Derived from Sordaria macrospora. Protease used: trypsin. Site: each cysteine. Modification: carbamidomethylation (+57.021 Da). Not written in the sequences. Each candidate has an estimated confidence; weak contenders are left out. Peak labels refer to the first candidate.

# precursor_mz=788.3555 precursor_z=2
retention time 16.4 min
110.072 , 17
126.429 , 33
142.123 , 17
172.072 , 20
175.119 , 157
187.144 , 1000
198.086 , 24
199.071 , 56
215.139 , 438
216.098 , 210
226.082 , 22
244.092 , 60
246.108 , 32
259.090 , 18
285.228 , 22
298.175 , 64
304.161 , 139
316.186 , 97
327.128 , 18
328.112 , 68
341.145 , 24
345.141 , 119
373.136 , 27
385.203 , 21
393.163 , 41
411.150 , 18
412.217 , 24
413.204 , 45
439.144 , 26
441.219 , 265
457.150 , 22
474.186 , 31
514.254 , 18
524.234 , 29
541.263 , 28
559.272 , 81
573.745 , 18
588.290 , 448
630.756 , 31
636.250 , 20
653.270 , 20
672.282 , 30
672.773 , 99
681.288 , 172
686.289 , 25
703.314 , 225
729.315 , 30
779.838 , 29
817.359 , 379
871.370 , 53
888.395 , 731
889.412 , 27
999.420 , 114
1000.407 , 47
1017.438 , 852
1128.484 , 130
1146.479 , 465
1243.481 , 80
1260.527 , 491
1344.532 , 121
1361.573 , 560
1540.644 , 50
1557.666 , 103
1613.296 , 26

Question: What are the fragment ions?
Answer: {"a(2)": 187.144, "y(8)": 1017.438, "y(7)": 888.395, "y(11)": 1361.573, "y(10)": 1260.527, "y(9)": 1146.479, "y(4)": 588.290, "b(2)": 215.139, "y(6)": 817.359, "y(3)": 441.219, "y(5)": 703.314, "internal TN": 216.098, "y(11)^2": 681.288, "y(1)": 175.119, "y(2)": 304.161, "y(11)-NH3": 1344.532, "internal TNE": 345.141, "y(8)-H2O": 999.420, "y(11)-NH3^2": 672.773, "b(3)": 316.186, "b(5)": 559.272, "b(3)-H2O": 298.175, "internal NE": 244.092, "y(7)-NH3": 871.370, "y(8)-NH3": 1000.407, "b(4)-NH3": 413.204, "internal TNEE": 474.186, "y(12)-NH3^2": 729.315, "y(11)-H2O^2": 672.282, "parent-NH3^2": 779.838, "b(5)-H2O": 541.263, "internal NEE": 373.136, "y(5)-NH3": 686.289, "b(4)-H2O": 412.217, "internal TN-H2O": 198.086, "internal NE-H2O": 226.082, "internal TNE-H2O": 327.128, "y(9)^2": 573.745, "internal EE": 259.090, "Imm-H": 110.072}

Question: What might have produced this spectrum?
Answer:
  TLTNEEANDFHER: 99%